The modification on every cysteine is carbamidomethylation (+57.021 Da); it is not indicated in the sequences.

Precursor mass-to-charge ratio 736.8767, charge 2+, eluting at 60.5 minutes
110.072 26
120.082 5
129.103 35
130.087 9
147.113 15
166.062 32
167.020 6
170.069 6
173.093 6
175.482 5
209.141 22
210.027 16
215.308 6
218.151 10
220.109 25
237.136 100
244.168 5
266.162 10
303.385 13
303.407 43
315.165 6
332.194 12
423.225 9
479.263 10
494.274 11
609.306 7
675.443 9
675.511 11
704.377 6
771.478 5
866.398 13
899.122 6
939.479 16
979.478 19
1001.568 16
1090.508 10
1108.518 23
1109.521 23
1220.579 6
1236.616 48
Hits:
#1 VHKEIEEEFNAK | almost certain
Mods: none | Elemental formula: C65H101N17O22 | Error: +5.5 ppm | Share of listed intensity explained: 61% | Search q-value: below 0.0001 | Precursor neutral mass: 1471.739 Da | Order not shown by the fragments: V1-H2
Interpreted peaks: y1 147.113, y2 218.151, y3 332.194, y4 479.263, y7 866.398, y8 979.478, y9 1108.518, y10 1236.616, b2 237.136, b4 494.274, y1-H2O 129.103, y1-NH3 130.087, y3-NH3 315.165, y9-H2O 1090.508, a2 209.141, internal HK 266.162, H immonium 110.072, F immonium 120.082, y9 iso1 1109.521

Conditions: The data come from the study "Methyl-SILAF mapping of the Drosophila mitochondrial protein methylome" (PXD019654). Organism of origin: Drosophila melanogaster. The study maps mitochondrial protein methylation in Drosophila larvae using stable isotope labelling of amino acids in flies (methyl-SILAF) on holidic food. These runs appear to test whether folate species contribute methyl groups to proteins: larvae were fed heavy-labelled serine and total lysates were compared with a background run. Enzyme: trypsin. Fragmentation | HCD.